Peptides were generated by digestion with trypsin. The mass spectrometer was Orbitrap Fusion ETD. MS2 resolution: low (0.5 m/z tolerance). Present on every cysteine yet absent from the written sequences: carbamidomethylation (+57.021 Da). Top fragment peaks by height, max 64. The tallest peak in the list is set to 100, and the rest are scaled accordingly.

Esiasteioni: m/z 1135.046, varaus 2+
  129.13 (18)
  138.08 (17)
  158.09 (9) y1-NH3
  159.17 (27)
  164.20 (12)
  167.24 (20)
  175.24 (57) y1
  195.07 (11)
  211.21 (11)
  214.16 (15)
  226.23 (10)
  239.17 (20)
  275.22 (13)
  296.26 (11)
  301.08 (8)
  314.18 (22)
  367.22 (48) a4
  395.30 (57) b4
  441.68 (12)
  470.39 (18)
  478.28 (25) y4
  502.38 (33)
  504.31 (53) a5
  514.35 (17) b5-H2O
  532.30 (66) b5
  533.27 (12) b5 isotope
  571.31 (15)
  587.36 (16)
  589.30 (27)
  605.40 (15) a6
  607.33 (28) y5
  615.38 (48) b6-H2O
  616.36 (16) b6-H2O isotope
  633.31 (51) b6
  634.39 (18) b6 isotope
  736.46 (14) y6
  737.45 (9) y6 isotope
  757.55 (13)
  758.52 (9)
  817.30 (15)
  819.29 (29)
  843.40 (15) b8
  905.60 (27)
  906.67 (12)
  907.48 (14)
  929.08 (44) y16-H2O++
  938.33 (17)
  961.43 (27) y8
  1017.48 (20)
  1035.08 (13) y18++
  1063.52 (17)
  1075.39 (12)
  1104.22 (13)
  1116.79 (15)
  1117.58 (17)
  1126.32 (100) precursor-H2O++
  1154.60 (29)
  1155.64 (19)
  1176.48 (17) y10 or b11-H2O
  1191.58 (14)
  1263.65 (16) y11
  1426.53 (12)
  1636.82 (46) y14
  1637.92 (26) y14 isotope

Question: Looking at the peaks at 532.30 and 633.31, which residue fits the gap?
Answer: Difference 101.01, in line with threonine (T) (residue mass 101.05).

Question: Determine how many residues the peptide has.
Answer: The peptide has 20 residues.

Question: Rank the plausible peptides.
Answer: VTGHHTPLYSTNPKEESTDR
Reliability: 99%
Also possible: none close